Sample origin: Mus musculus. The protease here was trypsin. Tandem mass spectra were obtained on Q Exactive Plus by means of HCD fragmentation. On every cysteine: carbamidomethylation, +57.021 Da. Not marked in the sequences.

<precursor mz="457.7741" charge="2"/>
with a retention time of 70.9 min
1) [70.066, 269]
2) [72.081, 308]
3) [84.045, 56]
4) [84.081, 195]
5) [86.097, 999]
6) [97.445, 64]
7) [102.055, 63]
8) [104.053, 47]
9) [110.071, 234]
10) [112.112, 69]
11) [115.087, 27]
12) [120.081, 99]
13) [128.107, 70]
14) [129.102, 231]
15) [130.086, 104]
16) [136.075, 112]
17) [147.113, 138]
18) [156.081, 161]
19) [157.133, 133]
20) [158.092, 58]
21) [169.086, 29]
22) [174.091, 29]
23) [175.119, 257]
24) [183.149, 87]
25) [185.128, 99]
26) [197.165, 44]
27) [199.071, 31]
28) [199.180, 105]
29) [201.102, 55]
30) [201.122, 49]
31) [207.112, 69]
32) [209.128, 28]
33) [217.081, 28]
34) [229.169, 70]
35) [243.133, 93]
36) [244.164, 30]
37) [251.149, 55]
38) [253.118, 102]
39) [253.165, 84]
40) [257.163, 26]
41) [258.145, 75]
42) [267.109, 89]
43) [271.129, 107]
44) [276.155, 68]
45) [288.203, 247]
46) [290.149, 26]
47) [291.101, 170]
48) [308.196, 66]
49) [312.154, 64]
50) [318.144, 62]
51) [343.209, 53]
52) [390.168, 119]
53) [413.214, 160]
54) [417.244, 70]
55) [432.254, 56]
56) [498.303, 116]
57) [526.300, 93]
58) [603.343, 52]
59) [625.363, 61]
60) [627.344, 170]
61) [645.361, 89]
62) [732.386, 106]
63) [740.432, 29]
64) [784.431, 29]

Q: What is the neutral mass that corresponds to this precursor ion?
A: By the relation M = (m/z − 1.00728) × 2, M is 913.534 Da.

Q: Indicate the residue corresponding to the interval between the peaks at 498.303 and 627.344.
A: For a gap of 129.041, the match is glutamate (E), with residue mass 129.043.

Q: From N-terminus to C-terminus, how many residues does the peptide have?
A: Number of residues: 7.

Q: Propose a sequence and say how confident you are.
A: IRLDELR (prob. 0.90)

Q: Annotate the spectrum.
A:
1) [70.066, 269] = ?
2) [72.081, 308] = ?
3) [84.045, 56] = imm E-H2O
4) [84.081, 195] = ?
5) [86.097, 999] = imm L/I
6) [97.445, 64] = ?
7) [102.055, 63] = imm E
8) [104.053, 47] = ?
9) [110.071, 234] = ?
10) [112.112, 69] = ?
11) [115.087, 27] = ?
12) [120.081, 99] = ?
13) [128.107, 70] = ?
14) [129.102, 231] = ?
15) [130.086, 104] = ?
16) [136.075, 112] = ?
17) [147.113, 138] = ?
18) [156.081, 161] = ?
19) [157.133, 133] = ?
20) [158.092, 58] = y1-NH3+
21) [169.086, 29] = ?
22) [174.091, 29] = ?
23) [175.119, 257] = y1+
24) [183.149, 87] = ?
25) [185.128, 99] = ?
26) [197.165, 44] = ?
27) [199.071, 31] = ?
28) [199.180, 105] = ?
29) [201.102, 55] = ?
30) [201.122, 49] = ?
31) [207.112, 69] = ?
32) [209.128, 28] = ?
33) [217.081, 28] = ?
34) [229.169, 70] = ?
35) [243.133, 93] = ?
36) [244.164, 30] = ?
37) [251.149, 55] = ?
38) [253.118, 102] = ?
39) [253.165, 84] = b2-NH3+
40) [257.163, 26] = ?
41) [258.145, 75] = ?
42) [267.109, 89] = ?
43) [271.129, 107] = ?
44) [276.155, 68] = ?
45) [288.203, 247] = y2+
46) [290.149, 26] = ?
47) [291.101, 170] = ?
48) [308.196, 66] = ?
49) [312.154, 64] = ?
50) [318.144, 62] = ?
51) [343.209, 53] = ?
52) [390.168, 119] = ?
53) [413.214, 160] = ?
54) [417.244, 70] = y3+
55) [432.254, 56] = ?
56) [498.303, 116] = b4+
57) [526.300, 93] = ?
58) [603.343, 52] = ?
59) [625.363, 61] = ?
60) [627.344, 170] = b5+
61) [645.361, 89] = y5+
62) [732.386, 106] = ?
63) [740.432, 29] = b6+
64) [784.431, 29] = y6-NH3+

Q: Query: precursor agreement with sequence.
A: Calc. m/z 457.7745, error -0.9 ppm.

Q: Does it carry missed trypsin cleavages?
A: Yes, 1; the enzyme did not cut after R2.

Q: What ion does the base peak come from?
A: m/z 86.097 is due to imm L/I, that is, the immonium ion of leucine or isoleucine.